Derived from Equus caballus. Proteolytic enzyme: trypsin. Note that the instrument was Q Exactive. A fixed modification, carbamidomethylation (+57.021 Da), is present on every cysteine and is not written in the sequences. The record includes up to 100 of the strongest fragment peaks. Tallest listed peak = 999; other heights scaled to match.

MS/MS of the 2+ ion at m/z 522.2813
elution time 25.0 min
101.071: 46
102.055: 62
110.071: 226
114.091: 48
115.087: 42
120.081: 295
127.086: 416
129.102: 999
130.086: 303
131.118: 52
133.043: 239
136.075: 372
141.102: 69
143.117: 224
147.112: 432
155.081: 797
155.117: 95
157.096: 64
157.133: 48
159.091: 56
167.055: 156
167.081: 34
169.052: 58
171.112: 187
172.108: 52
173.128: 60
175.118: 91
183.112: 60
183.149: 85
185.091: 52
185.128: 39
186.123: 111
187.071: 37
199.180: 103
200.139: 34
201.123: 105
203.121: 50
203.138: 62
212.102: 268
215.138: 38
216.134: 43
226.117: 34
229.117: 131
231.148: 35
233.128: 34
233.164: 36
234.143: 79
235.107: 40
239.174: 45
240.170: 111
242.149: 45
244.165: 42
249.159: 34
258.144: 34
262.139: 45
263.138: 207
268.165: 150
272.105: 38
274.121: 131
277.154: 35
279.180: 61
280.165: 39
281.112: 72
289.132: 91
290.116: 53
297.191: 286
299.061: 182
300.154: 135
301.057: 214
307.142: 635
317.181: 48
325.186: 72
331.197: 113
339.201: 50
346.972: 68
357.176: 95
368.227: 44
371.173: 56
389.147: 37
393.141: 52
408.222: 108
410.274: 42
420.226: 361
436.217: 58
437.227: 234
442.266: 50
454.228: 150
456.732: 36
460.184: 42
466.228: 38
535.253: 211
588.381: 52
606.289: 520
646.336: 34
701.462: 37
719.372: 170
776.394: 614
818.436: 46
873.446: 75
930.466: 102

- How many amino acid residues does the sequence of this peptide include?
  Number of residues: 10.

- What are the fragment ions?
  m/z 129.102: y1-H2O
m/z 130.086: y1-NH3
m/z 133.043: imm C(cam)
m/z 143.117: a2
m/z 147.112: y1
m/z 171.112: b2
m/z 212.102: internal GPG
m/z 240.170: a3
m/z 242.149: internal GIA
m/z 268.165: b3
m/z 289.132: y2-H2O
m/z 290.116: y2-NH3
m/z 297.191: a4
m/z 300.154: internal IAD
m/z 307.142: y2
m/z 325.186: b4
m/z 339.201: internal PGIA
m/z 357.176: internal GIAD
m/z 389.147: internal DLC
m/z 420.226: y3
m/z 437.227: y8(2+)
m/z 454.228: internal PGIAD
m/z 456.732: y9-H2O(2+)
m/z 460.184: internal ADLC
m/z 535.253: y4
m/z 606.289: y5
m/z 719.372: y6
m/z 776.394: y7
m/z 873.446: y8
m/z 930.466: y9

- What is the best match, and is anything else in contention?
  - LGPGIADLCK - 99%

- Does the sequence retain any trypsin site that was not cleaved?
  The peptide contains none.